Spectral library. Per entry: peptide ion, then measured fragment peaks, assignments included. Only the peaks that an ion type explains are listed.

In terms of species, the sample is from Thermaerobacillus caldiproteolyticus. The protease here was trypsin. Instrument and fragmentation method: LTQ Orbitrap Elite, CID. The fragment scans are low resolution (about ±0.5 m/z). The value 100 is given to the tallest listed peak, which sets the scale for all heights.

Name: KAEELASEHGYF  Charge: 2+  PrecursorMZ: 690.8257
526.6 (I=38) "y9++ or b10++"
608.5 (I=100) "b11++"
642.4 (I=25) "b6"
681.7 (I=55) "parent-H2O++"
739.2 (I=22) "y6"
810.4 (I=18) "y7"
995.3 (I=20) "b9"
1181.5 (I=18) "y10"
1252.5 (I=21) "y11"
Confidence in the match: confident

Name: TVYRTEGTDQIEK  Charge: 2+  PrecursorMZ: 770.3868
500.3 (I=19) "y4-NH3"
517.3 (I=28) "y4"
520.4 (I=16) "b4"
670.5 (I=25) "y11++"
722.4 (I=21) "a6"
733.4 (I=23) "y6"
750.4 (I=49) "b6"
761.4 (I=51) "parent-H2O++"
790.4 (I=23) "y7"
1023.6 (I=100) "b9"
1024.5 (I=50) "b9 M+1"
1151.6 (I=49) "b10"
1152.6 (I=31) "b10 M+1"
1264.7 (I=56) "b11"
1265.8 (I=30) "b11 M+1"
1393.7 (I=34) "b12"
1394.7 (I=36) "b12 M+1"
Confidence in the match: confident

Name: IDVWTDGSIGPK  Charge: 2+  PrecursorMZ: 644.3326
229.2 (I=12) "b2"
301.2 (I=11) "y3"
328.2 (I=19) "b3"
486.3 (I=11) "a4"
501.3 (I=41) "y5"
514.2 (I=27) "b4"
521.4 (I=43) "y10-H2O++"
530.3 (I=25) "y10++"
558.3 (I=16) "y6"
597.3 (I=10) "b5-H2O"
635.2 (I=82) "parent-H2O++"
673.4 (I=46) "y7"
774.4 (I=100) "y8"
775.4 (I=35) "y8 M+1"
960.5 (I=81) "y9"
961.5 (I=26) "y9 M+1"
1059.6 (I=26) "y10"
1060.7 (I=9) "y10 M+1"
Confidence in the match: confident

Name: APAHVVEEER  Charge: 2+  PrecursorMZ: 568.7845
304.1 (I=9) "y2"
377.1 (I=4) "b4"
433.1 (I=4) "y3"
449.3 (I=15) "y7++"
476.3 (I=8) "b5"
484.8 (I=7) "y8++"
533.3 (I=13) "y9++"
560.0 (I=100) "parent-H2O++"
661.3 (I=24) "y5"
662.3 (I=6) "y5 M+1"
760.4 (I=13) "y6"
761.4 (I=5) "y6 M+1"
833.5 (I=7) "b8"
879.4 (I=6) "y7-H2O"
897.5 (I=7) "y7"
968.5 (I=5) "y8"
Confidence in the match: probable